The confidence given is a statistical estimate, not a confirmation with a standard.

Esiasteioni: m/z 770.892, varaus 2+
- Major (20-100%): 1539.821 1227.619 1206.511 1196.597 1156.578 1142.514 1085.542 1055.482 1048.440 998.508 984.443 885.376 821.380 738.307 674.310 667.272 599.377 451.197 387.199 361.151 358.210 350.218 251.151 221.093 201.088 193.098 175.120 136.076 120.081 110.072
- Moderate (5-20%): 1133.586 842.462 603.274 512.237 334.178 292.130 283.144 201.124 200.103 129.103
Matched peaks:
175.120: y1
998.508: y9
1085.542: y10
1156.578: y11
1227.619: y12
201.088: b2
120.081: imm F
136.076: imm Y
Shortlist:
#1 EALAASGQYTFLGGR, probability 0.90
Calculated mass: 1539.7682 Da
Matched intensity: 21%
Cleavages seen: 6 of 14
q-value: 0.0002
Protein: D-amino acid dehydrogenase small subunit (SRIMR7_25930, A0ABY3Z5N0)
Measured neutral mass: 1539.769 Da
Order not shown by the fragments: E1-A2, G7-G14

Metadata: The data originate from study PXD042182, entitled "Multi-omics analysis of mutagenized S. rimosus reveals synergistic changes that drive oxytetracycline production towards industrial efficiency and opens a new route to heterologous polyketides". The material is from Streptomyces rimosus subsp. rimosus. Peptides were generated by digestion with trypsin. Measured on Q Exactive HF. Fragment m/z values are singly charged equivalents where a charge could be assigned, and as recorded otherwise.